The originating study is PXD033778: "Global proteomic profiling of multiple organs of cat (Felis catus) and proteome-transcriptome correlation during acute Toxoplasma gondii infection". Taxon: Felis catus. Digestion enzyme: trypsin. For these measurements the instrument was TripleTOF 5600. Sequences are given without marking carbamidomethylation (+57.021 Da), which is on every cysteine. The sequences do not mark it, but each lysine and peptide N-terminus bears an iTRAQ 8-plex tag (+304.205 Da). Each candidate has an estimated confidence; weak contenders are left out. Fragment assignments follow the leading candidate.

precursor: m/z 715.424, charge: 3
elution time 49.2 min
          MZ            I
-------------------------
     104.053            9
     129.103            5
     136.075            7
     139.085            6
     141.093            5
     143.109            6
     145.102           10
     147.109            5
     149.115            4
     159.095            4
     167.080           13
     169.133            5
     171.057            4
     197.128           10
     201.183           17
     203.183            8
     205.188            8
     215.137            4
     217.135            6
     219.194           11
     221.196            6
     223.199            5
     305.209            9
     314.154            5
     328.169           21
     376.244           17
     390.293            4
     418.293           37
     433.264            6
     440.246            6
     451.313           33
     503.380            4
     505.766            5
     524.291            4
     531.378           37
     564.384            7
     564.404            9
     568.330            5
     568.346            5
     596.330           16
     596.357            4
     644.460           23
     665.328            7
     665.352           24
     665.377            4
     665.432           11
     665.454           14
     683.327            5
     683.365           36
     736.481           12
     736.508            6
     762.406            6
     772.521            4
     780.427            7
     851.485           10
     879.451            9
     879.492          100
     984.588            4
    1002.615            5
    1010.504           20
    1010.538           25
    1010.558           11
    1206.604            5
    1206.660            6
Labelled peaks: 451.313 (y1 +K), 564.404 (y2 +L), 665.454 (y3 +T), 736.481 (y4 +A), 376.244 (b1 +A), 433.264 (b2 +G), 596.330 (b3 +Y), 683.365 (b4 +S), 780.427 (b5 +P), 879.492 (b6 +V), 1010.538 (b7 +M), 665.352 (b4-H2O), 762.406 (b5-H2O), 1206.660 (b9-H2O), 568.346 (a3), 851.485 (a6), 169.133 (internal PV-CO), 197.128 (internal PV), 215.137 (internal LT), 328.169 (internal PVM), 104.053 (M immonium), 136.075 (Y immonium), 305.209 (cleaved tag)
Candidate: AGYSPVMLTALATLK
Assignment confidence: almost certain
Monoisotopic mass: 2143.2536 Da
Matched intensity: 52%
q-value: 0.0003
Protein's organism: Felis catus
Precursor neutral mass: 2143.250 Da
Order taken from the database: L8-L11